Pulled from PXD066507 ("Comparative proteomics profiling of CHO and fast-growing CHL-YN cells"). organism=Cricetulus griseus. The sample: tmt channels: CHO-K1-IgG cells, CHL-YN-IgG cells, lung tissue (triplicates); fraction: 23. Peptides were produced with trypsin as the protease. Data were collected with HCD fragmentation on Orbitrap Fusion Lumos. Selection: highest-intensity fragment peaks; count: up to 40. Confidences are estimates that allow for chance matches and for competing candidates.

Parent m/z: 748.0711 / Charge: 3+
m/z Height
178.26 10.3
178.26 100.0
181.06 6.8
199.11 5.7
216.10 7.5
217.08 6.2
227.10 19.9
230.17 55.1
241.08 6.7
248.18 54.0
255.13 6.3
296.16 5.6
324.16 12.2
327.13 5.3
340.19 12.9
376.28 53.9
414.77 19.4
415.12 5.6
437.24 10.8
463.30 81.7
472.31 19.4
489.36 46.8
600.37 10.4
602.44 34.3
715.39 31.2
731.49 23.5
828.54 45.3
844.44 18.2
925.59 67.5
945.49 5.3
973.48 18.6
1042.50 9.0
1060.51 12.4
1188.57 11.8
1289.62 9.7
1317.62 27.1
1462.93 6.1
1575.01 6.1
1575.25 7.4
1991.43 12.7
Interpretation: K[TMT6plex]NQDEESQEPPELLK[TMT6plex], very strong
Modifications: a TMT 6/10/11-plex tag on K1 and a TMT 6/10/11-plex tag on K15; Molecular formula: C91[13C]8H162N22[15N]2O34; Calculated monoisotopic mass: 2241.1894 Da; Precursor mass error: +0.9 ppm; Intensity explained: 74%; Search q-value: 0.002; Neutral mass: 2241.191 Da; Order taken from the database: K1-N2
Labelled peaks:
- 199.11: int(EP-28)
- 216.10: int(SQ)
- 217.08: int(ES)
- 227.10: int(EP)
- 230.17: tag ion
- 324.16: int(EPP)
- 340.19: int(PEL)
- 376.28: y1
- 414.77: y5^2
- 437.24: int(PPEL)
- 463.30: y6^2
- 472.31: b2
- 489.36: y2
- 600.37: b3
- 602.44: y3
- 715.39: b4
- 731.49: y4
- 828.54: y5
- 844.44: b5
- 925.59: y6
- 945.49: a6
- 973.48: b6
- 1042.50: b7-18
- 1060.51: b7
- 1188.57: b8
- 1289.62: a9
- 1317.62: b9